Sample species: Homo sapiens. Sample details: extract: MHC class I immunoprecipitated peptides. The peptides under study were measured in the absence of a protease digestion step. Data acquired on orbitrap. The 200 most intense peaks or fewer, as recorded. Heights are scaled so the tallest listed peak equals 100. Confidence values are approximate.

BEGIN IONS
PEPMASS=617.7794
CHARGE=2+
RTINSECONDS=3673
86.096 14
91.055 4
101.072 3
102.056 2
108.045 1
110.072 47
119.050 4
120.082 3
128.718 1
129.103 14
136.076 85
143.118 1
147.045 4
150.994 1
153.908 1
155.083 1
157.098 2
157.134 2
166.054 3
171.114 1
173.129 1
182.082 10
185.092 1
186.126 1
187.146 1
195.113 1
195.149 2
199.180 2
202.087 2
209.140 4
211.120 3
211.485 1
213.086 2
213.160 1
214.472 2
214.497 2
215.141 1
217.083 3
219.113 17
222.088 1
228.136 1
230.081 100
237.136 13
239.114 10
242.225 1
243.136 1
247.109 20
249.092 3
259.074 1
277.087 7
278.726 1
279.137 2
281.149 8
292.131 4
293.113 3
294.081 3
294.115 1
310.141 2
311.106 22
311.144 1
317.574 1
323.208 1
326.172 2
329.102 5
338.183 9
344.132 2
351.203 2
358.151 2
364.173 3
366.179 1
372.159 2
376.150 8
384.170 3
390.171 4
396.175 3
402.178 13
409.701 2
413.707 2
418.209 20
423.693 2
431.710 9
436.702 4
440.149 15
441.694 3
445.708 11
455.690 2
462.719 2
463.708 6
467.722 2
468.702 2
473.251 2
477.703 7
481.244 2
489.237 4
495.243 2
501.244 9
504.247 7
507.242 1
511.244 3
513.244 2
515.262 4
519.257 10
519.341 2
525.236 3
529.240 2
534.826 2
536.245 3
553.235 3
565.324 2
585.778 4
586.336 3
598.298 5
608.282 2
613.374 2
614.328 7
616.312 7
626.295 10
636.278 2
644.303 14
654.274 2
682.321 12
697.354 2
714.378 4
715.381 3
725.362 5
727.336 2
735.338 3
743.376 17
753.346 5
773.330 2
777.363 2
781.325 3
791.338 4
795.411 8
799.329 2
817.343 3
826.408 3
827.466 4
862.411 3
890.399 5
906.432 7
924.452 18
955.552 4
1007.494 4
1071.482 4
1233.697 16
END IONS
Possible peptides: {"YM[+15.9949]ELYTHVY": "99%"}
PTMs: oxidation on M2
Precursor mass error: +5.4 ppm
Intensity explained: 46%
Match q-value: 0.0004
Order taken from the database: none
Fragment annotation: 86.096 = imm L/I, 102.056 = imm E, 110.072 = imm H, 136.076 = imm Y, 182.082 = y1, 247.109 = b2-CH4SO, 281.149 = y2, 311.106 = b2, 338.183 = int. THV, 372.159 = int. M[+15.9949]EL-H2O, 376.150 = b3-CH4SO, 384.170 = int. YTH-H2O, 390.171 = int. M[+15.9949]EL, 402.178 = int. YTH, 418.209 = y3, 440.149 = b3, 468.702 = b7-H2O 2+, 477.703 = b7 2+, 489.237 = b4-CH4SO, 501.244 = y4-H2O, 504.247 = y8-CH4SO 2+, 507.242 = int. ELYT, 515.262 = int. LYTH, 519.257 = y4, 525.236 = a4, 536.245 = y8 2+, 553.235 = b4, 585.778 = precursor-CH4SO 2+, 682.321 = y5, 753.346 = b6-CH4SO, 795.411 = y6, 799.329 = b6-H2O, 817.343 = b6, 906.432 = y7-H2O, 924.452 = y7, 1071.482 = y8